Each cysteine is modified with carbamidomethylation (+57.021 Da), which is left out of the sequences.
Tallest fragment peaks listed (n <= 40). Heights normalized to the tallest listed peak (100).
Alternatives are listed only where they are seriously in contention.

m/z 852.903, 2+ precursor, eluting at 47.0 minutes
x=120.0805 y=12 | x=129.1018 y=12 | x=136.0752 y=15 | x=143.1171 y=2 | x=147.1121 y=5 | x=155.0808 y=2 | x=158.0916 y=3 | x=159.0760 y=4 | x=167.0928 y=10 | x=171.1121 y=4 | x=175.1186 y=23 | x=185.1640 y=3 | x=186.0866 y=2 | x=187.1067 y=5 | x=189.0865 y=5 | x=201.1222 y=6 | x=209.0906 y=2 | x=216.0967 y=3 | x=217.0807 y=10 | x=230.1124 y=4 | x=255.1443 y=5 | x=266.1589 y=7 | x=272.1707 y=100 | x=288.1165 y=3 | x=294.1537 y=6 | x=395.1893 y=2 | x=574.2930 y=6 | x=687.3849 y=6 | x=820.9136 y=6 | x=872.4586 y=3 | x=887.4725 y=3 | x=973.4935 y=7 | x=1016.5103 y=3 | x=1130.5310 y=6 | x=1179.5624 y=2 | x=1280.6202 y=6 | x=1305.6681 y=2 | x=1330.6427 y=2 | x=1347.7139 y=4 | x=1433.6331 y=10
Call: SEASSIDQWWKDPR 0.90
Theoretical neutral mass: 1703.7903 Da; Share of listed intensity explained: 55%; Cleavages seen: 6 of 13; From protein: Uncharacterized protein (PTTT1_LOCUS15895, A0A8J9S2X2); Protein positions: 58-71; Neutral mass: 1703.791 Da; Order not shown by the fragments: S1-E2, S5-I6, D7-D12
Explained peaks: 272.1707: y2, 175.1186: y1, 1433.6331: b12, 217.0807: b2, 1130.5310: y8, 201.1222: internal-SI, 189.0865: a2, 255.1443: y2-17, 159.0760: internal-AS, 288.1165: b3, 158.0916: y1-17, 1330.6427: y10

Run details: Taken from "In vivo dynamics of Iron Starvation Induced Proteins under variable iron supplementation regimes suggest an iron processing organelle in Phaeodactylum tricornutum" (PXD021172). The material is from Phaeodactylum tricornutum. Sample conditions: material: cells. Digestion protease: trypsin. For these measurements the instrument was Q Exactive Plus.